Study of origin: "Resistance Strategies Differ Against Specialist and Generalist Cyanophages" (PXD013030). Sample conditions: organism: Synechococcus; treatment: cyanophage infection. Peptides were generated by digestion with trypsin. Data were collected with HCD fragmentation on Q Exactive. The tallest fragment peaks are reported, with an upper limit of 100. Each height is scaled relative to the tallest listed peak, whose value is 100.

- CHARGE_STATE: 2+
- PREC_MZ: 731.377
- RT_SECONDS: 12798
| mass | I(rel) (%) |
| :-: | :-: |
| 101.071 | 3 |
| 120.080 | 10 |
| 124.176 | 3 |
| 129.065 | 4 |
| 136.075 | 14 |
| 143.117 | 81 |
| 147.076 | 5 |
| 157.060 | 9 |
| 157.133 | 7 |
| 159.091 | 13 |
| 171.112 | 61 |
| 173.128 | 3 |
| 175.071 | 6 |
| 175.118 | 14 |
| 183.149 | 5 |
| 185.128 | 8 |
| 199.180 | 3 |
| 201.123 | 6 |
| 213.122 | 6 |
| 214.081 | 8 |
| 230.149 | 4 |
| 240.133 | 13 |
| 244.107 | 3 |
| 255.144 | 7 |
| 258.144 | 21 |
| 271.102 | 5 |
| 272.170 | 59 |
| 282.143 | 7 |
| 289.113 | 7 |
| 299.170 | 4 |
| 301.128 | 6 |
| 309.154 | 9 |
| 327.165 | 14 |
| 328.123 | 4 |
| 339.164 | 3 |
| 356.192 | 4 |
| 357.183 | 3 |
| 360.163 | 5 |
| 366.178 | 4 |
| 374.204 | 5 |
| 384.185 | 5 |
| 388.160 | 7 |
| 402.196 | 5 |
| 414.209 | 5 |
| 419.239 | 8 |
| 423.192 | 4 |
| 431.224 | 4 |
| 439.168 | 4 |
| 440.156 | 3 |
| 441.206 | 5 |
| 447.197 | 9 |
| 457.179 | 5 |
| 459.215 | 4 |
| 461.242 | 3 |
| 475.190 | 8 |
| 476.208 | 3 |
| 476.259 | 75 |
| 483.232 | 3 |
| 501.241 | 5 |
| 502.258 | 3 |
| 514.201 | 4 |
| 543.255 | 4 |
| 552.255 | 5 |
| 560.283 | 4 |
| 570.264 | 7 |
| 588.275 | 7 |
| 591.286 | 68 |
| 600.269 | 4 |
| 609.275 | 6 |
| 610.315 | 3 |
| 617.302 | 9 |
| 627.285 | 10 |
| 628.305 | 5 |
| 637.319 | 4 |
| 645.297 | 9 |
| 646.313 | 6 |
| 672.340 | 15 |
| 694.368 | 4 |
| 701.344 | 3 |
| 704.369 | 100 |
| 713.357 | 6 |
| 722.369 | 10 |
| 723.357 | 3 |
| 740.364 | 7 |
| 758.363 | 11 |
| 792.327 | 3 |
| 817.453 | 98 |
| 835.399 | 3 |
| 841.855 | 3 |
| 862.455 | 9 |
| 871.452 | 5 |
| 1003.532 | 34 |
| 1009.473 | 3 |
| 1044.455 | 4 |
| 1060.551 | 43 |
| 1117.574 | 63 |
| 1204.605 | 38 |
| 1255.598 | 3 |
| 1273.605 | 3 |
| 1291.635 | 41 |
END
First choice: GLSSGGWLLDGFPR [confident, 99%]
Chemical formula: C67H100N18O19
Theoretical neutral mass: 1460.7412 Da
Bond coverage: 12 of 13
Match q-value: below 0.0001
Annotated peaks:
175.118,y1
272.170,y2
419.239,y3
476.259,y4
591.286,y5
704.369,y6
817.453,y7
1003.532,y8
1060.551,y9
1117.574,y10
1204.605,y11
1291.635,y12
171.112,b2
258.144,b3
402.196,b5
459.215,b6
645.297,b7
255.144,y2-NH3
637.319,y12-H2O(2+)
240.133,b3-H2O
327.165,b4-H2O
384.185,b5-H2O
441.206,b6-H2O
627.285,b7-H2O
740.364,b8-H2O
143.117,a2
230.149,a3
374.204,a5
431.224,a6
617.302,a7
722.369,p-H2O(2+)
147.076,SS-CO internal
157.060,SS-H2O internal
173.128,LS-CO internal
175.071,SS internal
201.123,LS internal
244.107,GW internal
289.113,SSGG internal
301.128,GGW internal
388.160,SGGW internal
414.209,GGWL internal
120.080,Imm-F
159.091,Imm-W